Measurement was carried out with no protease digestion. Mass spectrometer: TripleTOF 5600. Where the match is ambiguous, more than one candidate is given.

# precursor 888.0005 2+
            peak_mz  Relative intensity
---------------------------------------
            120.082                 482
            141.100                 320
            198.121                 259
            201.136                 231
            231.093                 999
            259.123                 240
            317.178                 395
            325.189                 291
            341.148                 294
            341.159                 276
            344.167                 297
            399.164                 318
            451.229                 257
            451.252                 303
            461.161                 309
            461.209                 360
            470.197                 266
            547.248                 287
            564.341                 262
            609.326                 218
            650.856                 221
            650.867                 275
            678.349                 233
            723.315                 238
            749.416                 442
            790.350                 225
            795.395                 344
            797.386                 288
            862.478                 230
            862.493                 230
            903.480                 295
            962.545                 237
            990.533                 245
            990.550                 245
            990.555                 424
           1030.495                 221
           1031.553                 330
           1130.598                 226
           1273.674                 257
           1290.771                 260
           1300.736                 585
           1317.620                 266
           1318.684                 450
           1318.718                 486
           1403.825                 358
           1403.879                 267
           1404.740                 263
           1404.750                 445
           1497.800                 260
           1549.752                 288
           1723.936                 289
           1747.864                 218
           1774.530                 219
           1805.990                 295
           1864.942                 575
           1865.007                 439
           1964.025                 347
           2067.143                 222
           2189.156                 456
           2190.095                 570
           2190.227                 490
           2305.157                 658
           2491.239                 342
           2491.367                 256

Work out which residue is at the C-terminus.
Aspartate, symbol D.

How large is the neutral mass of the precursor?
Using (m/z − 1.00728) × 2, the mass is 1773.986 Da.

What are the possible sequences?
RFFLQGIQLNTILPD
Assignment confidence: very high

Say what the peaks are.
120.082 = imm(F) | 231.093 = y2 | 451.252 = b3 | 564.341 = b4 | 609.326 = b10 2+ | 650.867 = b11-H2O 2+ | 749.416 = b6 | 862.493 = b7 | 962.545 = a8 | 990.550 = b8 | 1300.736 = b11-H2O | 1318.718 = b11